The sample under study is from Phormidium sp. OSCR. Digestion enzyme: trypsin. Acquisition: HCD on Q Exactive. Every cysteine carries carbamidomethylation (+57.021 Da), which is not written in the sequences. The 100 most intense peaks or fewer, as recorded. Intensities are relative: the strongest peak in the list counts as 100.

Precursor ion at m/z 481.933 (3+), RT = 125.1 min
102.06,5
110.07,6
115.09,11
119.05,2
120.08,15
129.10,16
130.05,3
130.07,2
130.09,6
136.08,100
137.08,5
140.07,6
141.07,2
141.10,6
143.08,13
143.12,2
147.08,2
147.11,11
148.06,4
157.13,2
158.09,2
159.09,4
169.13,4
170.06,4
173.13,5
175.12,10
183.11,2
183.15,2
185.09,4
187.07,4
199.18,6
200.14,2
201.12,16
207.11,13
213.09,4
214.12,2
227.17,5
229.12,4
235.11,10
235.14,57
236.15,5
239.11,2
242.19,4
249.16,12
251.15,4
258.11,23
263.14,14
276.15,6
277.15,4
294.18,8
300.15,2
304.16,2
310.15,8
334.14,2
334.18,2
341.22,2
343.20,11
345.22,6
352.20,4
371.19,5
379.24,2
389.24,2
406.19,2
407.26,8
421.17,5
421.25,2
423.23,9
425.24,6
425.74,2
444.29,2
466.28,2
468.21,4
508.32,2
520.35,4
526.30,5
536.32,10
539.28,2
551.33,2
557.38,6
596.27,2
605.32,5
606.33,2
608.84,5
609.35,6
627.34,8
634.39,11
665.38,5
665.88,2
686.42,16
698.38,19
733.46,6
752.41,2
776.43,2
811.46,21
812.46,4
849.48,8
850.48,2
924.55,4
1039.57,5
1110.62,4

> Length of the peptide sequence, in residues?
Peptide length = 13 residues.

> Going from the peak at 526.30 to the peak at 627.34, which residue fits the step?
A gap of 101.04 fits threonine (T), residue mass 101.05.

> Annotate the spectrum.
y1 = 148.06, y2 = 276.15, y3 = 389.24, y4 = 526.30, y5 = 627.34, y6 = 698.38, y7 = 811.46, y8 = 924.55, y10 = 1110.62, b2 = 263.14, b3 = 334.18, y1-H2O = 130.05, a2 = 235.14, int. AGE = 258.11, int. GEI = 300.15, int. ATH = 310.15, int. THL = 352.20, int. AGEI = 371.19, int. HLK = 379.24, int. YAGE = 421.17, int. LATH = 423.23, E immonium = 102.06, H immonium = 110.07, Y immonium = 136.08, Y immonium iso1 = 137.08, a2 iso1 = 236.15, y7 iso1 = 812.46

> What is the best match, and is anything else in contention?
VYAGEILATHLKE
How sure: 0.99

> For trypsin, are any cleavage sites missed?
Missed sites: 1, after K12.

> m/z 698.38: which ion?
Identity of m/z 698.38: y6 - the last 6 residues (ATHLKE), charge 1+.

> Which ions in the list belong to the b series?
b2 and b3.

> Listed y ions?
y1, y2, y3, y4, y5, y6, y7, y8 and y10.